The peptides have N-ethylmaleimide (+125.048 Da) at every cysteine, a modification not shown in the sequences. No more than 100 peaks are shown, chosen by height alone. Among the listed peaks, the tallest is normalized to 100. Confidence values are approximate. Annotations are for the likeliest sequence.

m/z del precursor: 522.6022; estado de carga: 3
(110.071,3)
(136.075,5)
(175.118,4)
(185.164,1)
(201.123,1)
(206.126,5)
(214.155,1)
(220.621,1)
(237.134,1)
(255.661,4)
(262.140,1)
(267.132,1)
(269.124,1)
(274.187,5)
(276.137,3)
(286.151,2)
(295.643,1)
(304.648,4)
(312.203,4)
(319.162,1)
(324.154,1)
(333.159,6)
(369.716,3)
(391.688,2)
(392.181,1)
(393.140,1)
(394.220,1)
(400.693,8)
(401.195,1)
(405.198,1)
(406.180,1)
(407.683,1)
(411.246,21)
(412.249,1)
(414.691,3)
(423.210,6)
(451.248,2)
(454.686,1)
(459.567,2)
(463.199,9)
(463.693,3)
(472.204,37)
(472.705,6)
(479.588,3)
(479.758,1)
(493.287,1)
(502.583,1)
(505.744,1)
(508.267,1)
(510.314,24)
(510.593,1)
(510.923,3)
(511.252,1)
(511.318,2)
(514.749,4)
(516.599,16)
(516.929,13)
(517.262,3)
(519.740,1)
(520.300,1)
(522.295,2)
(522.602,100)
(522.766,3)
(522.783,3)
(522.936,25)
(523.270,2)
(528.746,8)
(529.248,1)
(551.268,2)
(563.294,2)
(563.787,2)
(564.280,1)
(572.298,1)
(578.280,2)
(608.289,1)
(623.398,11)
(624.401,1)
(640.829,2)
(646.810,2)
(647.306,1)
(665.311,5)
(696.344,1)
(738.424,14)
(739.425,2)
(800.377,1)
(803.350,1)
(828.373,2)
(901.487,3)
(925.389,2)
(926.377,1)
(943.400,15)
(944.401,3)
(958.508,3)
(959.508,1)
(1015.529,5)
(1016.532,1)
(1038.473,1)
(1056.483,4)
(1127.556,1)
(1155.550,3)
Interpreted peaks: 175.118 -> y1 +R, 274.187 -> y2 +V, 411.246 -> y3 +H, 206.126 -> y3++, 510.314 -> y4 +V, 255.661 -> y4++, 623.398 -> y5 +I, 312.203 -> y5++, 738.424 -> y6 +D, 369.716 -> y6++, 901.487 -> y7 +Y, 451.248 -> y7++, 958.508 -> y8 +G, 479.758 -> y8++, 1015.529 -> y9 +G, 508.267 -> y9++, 572.298 -> y10++ +Q, 640.829 -> y11++ +H, 479.588 -> y12+++ +R, 286.151 -> b2 +ER, 423.210 -> b3 +H, 551.268 -> b4 +Q, 276.137 -> b4++, 608.289 -> b5 +G, 304.648 -> b5++, 665.311 -> b6 +G, 333.159 -> b6++, 828.373 -> b7 +Y, 414.691 -> b7++, 943.400 -> b8 +D, 472.204 -> b8++, 1056.483 -> b9 +I, 528.746 -> b9++, 1155.550 -> b10 +V, 578.280 -> b10++, 646.810 -> b11++ +H, 696.344 -> b12++ +V, 394.220 -> y3-NH3, 493.287 -> y4-NH3, 563.294 -> y10-H2O++, 563.787 -> y10-NH3++, 269.124 -> b2-NH3, 405.198 -> b3-H2O, 406.180 -> b3-NH3, 267.132 -> b4-H2O++, 295.643 -> b5-H2O++, 324.154 -> b6-H2O++, 925.389 -> b8-H2O, 926.377 -> b8-NH3, 463.199 -> b8-H2O++, 463.693 -> b8-NH3++, 1038.473 -> b9-H2O, 519.740 -> b9-H2O++, 523.270 -> a4, 800.377 -> a7, 1127.556 -> a10, 516.599 -> p-H2O+++, 522.602 -> p+++, 237.134 -> internal VH, 392.181 -> internal YDI, 393.140 -> internal GGYD, 110.071 -> imm H, 136.075 -> imm Y, 412.249 -> y3 M+1, 472.705 -> b8++ M+1, 516.929 -> p-H2O+++ M+1, 517.262 -> p-H2O+++ M+2, 522.936 -> p+++ M+1, 529.248 -> b9++ M+1, 624.401 -> y5 M+1, 647.306 -> b11++ M+1, 739.425 -> y6 M+1, 944.401 -> b8 M+1, 959.508 -> y8 M+1, 1016.532 -> y9 M+1
Sequences that fit:
  ERHQGGYDIVHVR (confidence 99%)
PTMs: none | Error: -0.7 ppm | Explained intensity: 91% | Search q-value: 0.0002 | Observed mass: 1564.785 Da | Order not fixed by the main ion series: none

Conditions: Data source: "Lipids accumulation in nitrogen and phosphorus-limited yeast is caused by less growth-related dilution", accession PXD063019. Species listed for the study: Yarrowia lipolytica and Rhodotorula toruloides. Cryomilled cells lysed in SDS, reduced, NEM-alkylated, methanol-chloroform precipitated, UPS2 spiked, LysC/trypsin digested, medium-pH reverse-phase fractionated into 24 fractions; label-free DDA on nLC-1200 with Orbitrap Fusion Lumos, 90-min gradient. Recorded for this sample: strain: IFO0880; material: cells; method: label-free data-dependent acquisition, Orbitrap Fusion Lumos. Proteins were subjected to digestion with trypsin. Peptide fragmentation: HCD.